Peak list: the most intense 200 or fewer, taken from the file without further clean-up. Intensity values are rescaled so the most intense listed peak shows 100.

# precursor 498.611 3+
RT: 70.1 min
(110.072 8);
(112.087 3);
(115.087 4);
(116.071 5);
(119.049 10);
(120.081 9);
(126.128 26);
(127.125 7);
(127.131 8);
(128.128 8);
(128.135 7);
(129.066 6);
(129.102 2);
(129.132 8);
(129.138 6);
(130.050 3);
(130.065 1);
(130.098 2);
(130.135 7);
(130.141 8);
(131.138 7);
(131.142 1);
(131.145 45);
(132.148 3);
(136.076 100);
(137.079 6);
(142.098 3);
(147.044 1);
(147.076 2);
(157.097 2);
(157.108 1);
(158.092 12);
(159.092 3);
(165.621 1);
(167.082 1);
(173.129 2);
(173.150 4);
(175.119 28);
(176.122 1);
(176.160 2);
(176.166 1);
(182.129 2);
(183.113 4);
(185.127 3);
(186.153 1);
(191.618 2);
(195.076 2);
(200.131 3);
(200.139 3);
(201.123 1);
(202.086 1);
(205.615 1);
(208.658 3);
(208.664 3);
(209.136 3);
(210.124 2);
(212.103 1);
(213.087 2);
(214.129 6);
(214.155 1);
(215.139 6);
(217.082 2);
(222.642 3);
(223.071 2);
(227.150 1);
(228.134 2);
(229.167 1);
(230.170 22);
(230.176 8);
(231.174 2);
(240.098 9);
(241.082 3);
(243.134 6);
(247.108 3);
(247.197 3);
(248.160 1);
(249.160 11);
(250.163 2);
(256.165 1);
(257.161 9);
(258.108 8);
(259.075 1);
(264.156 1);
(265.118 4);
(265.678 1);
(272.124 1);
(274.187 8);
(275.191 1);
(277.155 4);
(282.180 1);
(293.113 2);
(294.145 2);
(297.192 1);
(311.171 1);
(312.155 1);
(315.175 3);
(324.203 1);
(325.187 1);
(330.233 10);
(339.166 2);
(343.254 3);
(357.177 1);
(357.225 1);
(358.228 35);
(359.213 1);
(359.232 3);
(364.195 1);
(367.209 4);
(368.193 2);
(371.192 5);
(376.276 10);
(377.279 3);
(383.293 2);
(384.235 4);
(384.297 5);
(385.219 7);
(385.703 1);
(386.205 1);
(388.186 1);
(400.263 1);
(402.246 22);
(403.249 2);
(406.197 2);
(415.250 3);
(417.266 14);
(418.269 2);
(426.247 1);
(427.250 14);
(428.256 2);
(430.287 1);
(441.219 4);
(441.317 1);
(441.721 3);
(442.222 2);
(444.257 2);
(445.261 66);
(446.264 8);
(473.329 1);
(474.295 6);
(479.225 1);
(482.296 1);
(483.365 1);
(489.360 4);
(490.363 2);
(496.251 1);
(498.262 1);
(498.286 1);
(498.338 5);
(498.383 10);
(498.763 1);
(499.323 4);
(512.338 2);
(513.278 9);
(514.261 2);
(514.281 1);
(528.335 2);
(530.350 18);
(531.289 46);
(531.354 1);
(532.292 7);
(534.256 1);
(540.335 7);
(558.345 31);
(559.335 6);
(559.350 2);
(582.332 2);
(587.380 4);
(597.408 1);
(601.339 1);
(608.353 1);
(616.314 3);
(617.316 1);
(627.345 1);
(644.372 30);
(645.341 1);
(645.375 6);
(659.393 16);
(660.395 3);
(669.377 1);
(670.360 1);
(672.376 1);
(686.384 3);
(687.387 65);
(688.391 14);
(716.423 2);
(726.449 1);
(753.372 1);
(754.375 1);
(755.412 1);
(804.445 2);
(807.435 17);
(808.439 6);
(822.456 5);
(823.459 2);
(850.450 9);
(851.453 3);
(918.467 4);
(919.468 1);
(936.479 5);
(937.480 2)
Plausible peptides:
* (tmt)-QSLEYLEQVR (firm, 99%)
Modified residues: a TMT 6/10/11-plex tag on the N-terminus; Monoisotopic mass: 1492.8088 Da; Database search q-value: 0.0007; Source protein: GTP-binding protein 4 (GTPBP4, Q9BZE4); Position in protein: 146-155; Protein's organism: Homo sapiens; Observed mass: 1492.811 Da; Residues the ladder does not order: none
Fragment assignments: 112.087 = R-NH3 immonium | 126.128 = reporter | 127.125 = reporter | 127.131 = reporter | 128.128 = reporter | 128.135 = reporter | 129.132 = reporter | 129.138 = reporter | 130.135 = reporter | 130.141 = reporter | 131.138 = reporter | 131.142 = reporter | 131.145 = reporter | 132.148 = reporter isotope | 136.076 = Y immonium | 137.079 = Y immonium isotope | 157.108 = y1-H2O | 158.092 = y1-NH3 | 173.129 = int SL-CO | 175.119 = y1 | 176.122 = y1 isotope | 183.113 = int SL-H2O | 200.139 = int QV-CO | 201.123 = int SL | 215.139 = int LE-CO | 228.134 = int QV | 230.170 = intact tag | 231.174 = intact tag isotope | 240.098 = int EQ-H2O | 243.134 = int LE | 249.160 = int YL-CO | 250.163 = int YL-CO isotope | 257.161 = y2-NH3 | 258.108 = int EQ | 265.118 = int EY-CO | 274.187 = y2 | 275.191 = y2 isotope | 277.155 = int YL | 293.113 = int EY | 330.233 = a1 | 339.166 = int EQV-H2O | 357.177 = int EQV | 358.228 = b1 | 359.232 = b1 isotope | 371.192 = int LEQ | 384.235 = y3-H2O | 385.219 = y3-NH3 | 388.186 = int LEY-H2O | 402.246 = y3 | 403.249 = y3 isotope | 406.197 = int LEY | 417.266 = a2 | 418.269 = a2 isotope | 427.250 = b2-H2O | 428.256 = b2-H2O isotope | 445.261 = b2 | 446.264 = b2 isotope | 513.278 = y4-H2O | 514.261 = y4-NH3 | 514.281 = y4-H2O isotope | 530.350 = a3 | 531.289 = y4 | 531.354 = a3 isotope | 532.292 = y4 isotope | 534.256 = int YLEQ | 540.335 = b3-H2O | 558.345 = b3 | 559.350 = b3 isotope | 627.345 = y5-NH3 | 644.372 = y5 | 645.375 = y5 isotope | 659.393 = a4 | 660.395 = a4 isotope | 669.377 = b4-H2O | 670.360 = b4-NH3 | 687.387 = b4 | 688.391 = b4 isotope | 807.435 = y6 | 808.439 = y6 isotope | 822.456 = a5 | 823.459 = a5 isotope | 850.450 = b5 | 851.453 = b5 isotope | 918.467 = y7-H2O | 919.468 = y7-H2O isotope | 936.479 = y7 | 937.480 = y7 isotope

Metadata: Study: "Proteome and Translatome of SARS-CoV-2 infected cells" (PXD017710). Taxonomy: Homo sapiens. The sample: run type: fraction series; material: cells; fraction: 3. Digestion protease: trypsin. The instrument in this experiment was Q Exactive HF; ions were fragmented by HCD.